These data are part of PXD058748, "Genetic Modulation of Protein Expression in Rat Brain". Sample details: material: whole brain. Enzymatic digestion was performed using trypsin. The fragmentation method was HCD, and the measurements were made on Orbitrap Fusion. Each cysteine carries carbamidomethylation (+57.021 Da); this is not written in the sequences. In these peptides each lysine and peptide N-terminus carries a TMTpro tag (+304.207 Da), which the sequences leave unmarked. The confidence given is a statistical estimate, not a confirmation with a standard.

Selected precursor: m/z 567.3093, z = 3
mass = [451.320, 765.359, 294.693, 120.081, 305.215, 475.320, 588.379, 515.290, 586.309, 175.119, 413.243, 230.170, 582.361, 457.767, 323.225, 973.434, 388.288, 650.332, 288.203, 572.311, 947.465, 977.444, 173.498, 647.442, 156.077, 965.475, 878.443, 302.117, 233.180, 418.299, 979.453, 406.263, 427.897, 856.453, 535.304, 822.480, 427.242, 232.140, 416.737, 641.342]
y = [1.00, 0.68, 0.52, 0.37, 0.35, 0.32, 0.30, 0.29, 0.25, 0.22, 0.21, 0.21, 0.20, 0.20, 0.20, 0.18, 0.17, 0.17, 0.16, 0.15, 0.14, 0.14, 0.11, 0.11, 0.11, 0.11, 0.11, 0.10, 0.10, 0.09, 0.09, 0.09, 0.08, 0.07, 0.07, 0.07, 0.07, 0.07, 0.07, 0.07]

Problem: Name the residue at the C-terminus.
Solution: The residue is lysine (K).

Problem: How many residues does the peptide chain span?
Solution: 9 residues long.

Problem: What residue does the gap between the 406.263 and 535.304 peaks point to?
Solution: The observed gap, 129.041, agrees with the residue mass of glutamate (E), 129.043.

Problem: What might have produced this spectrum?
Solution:
1. TEDDLSFHK (very strong, 99%)

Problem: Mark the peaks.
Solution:
- 120.081: immonium F
- 294.693: y2(2+)
- 305.215: cleaved tag
- 406.263: b1
- 451.320: y1
- 535.304: b2
- 588.379: y2
- 650.332: b3
- 765.359: b4
- 822.480: y4
- 878.443: b5
- 947.465: b6-18
- 965.475: b6

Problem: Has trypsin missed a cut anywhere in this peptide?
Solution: No, none.

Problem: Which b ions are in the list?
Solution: b1, b2, b3, b4, b5 and b6.

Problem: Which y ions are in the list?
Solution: y1, y2 and y4.

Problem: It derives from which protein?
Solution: Tyrosine-protein kinase Fyn (Fyn, Q62844), residues 97 to 105.